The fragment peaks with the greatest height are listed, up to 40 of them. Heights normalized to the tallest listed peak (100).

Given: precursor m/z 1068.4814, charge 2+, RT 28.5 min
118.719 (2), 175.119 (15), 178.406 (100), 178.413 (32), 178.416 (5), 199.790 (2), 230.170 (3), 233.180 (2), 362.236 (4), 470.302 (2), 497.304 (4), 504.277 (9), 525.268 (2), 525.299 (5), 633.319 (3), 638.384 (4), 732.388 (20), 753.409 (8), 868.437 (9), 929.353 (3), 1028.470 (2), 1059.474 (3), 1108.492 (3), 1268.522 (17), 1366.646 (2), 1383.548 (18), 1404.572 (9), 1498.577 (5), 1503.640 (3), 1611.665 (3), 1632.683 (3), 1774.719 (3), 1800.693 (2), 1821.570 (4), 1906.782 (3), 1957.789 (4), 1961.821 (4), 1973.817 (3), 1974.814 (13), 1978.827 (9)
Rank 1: (tmtpro)-GYLDDC(cam)TC(cam)DVETIDR (very high)
Molecular formula: C81[13C]7H139N21[15N]2O34S2; Monoisotopic mass: 2134.9472 Da; Precursor mass error: +0.5 ppm; Cleavages seen: 10 of 14; Source protein: ERO1-like protein alpha (ERO1A, Q96HE7); Position in protein: 41-55; Species: Homo sapiens; Peptide ends: one end was not made by the enzyme
Peak annotations:
118.719 2 none
175.119 15 y1
178.406 100 none
178.413 32 none
178.416 5 none
199.790 2 none
230.170 3 none
233.180 2 none
362.236 4 b1
470.302 2 none
497.304 4 a2
504.277 9 y4
525.268 2 none
525.299 5 b2
633.319 3 y5
638.384 4 b3
732.388 20 y6
753.409 8 b4
868.437 9 b5
929.353 3 none
1028.470 2 b6
1059.474 3 p-H2O^2+
1108.492 3 y9
1268.522 17 y10
1366.646 2 none
1383.548 18 y11
1404.572 9 b9
1498.577 5 y12
1503.640 3 b10
1611.665 3 y13
1632.683 3 b11
1774.719 3 y14
1800.693 2 none
1821.570 4 none
1906.782 3 none
1957.789 4 none
1961.821 4 none
1973.817 3 none
1974.814 13 none
1978.827 9 none

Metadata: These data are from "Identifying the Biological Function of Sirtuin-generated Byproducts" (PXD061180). Species of origin: Homo sapiens. Sample details: strain: HCT116; material: cell lysate; extract: soluble fraction after 48-58 °C heat gradient; multiplexed treatments: water control, O-acetyl-ADP-ribose, ADP-ribose, nicotinamide, NAD, AMP (1 mM each). Cleaved with trypsin. Acquisition details: instrument Orbitrap Fusion Lumos, fragmentation HCD.